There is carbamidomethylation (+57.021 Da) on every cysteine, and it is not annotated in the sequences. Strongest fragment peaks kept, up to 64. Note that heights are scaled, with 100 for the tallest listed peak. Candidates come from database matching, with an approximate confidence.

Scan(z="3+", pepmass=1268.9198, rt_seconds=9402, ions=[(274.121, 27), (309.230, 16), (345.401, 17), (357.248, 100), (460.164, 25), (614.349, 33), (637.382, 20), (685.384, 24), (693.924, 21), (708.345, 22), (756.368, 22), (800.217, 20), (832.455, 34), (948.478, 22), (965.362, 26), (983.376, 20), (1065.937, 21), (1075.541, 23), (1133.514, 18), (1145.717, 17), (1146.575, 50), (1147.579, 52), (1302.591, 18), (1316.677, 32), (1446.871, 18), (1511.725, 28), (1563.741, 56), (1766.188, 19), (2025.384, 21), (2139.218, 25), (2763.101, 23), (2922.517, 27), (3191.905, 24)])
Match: NSEEMQYTPEELLGMVLNYSCGLAQDFAEQPIK [90%]
PTMs: only the fixed ones; Formula: C165H254N40O57S3; Calculated mass: 3803.7369 Da; Share of listed intensity explained: 52%; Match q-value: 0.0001; Protein match: Hypoxia up-regulated protein 1 (HYOU1, A0A671VD86); Protein's organism: Sparus aurata
Matched peaks: 357.248 (y(3)), 1563.741 (y(14)), 1147.579 (y(10) isotope), 1146.575 (y(10)), 832.455 (y(7)), 614.349 (y(5)), 1316.677 (y(12)), 965.362 (b(8)-H2O), 460.164 (b(4)), 685.384 (y(6)), 1075.541 (y(9)), 983.376 (b(8))

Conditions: Sample: Sparus aurata. Conditions of this sample: material: liver; trial: net handling; time: 45 days. The digest was prepared with trypsin. Instrument: Q Exactive.